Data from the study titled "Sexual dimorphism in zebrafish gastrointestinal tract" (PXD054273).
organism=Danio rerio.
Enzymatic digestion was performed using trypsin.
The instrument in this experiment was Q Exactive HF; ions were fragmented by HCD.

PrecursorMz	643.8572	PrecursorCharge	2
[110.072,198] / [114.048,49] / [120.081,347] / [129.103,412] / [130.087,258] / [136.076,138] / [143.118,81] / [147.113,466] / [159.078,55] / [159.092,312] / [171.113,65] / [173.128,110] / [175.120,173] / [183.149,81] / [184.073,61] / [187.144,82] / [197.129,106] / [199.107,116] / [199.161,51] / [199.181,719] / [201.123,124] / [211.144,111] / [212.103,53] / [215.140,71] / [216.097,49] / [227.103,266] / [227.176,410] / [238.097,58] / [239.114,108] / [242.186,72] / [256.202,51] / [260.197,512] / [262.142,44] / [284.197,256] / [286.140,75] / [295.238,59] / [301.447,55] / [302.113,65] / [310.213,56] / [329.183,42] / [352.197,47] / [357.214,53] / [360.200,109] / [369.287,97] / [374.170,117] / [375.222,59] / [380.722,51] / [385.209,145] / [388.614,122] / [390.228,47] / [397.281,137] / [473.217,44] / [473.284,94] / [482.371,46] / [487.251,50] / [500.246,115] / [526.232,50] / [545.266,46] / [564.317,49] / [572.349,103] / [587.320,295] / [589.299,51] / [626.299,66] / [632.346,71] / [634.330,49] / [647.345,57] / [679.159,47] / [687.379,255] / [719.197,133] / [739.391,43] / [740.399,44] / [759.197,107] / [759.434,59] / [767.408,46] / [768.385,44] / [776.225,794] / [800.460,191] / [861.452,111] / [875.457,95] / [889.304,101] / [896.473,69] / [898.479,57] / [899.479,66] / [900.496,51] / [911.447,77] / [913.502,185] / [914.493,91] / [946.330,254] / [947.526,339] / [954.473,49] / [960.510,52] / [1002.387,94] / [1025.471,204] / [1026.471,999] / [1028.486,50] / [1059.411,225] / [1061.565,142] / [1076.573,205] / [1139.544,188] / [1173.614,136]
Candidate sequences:
- IPEFLN(+0.98)VIGQR (confidence 0.99)
Calculated monoisotopic mass: 1285.7030 Da | Precursor mass error: -2.5 ppm | Share of listed intensity explained: 18% | Residues the ladder does not order: G9-Q10
Peaks accounted for:
| m/z | ion |
|---|---|
| 120.081 | immonium F |
| 175.120 | y1 |
| 183.149 | a2 |
| 211.144 | b2 |
| 360.200 | y3 |
| 473.284 | y4 |
| 487.251 | b4 |
| 572.349 | y5 |
| 587.320 | y10++ |
| 687.379 | y6 |
| 800.460 | y7 |
| 947.526 | y8 |
| 1076.573 | y9 |
| 1173.614 | y10 |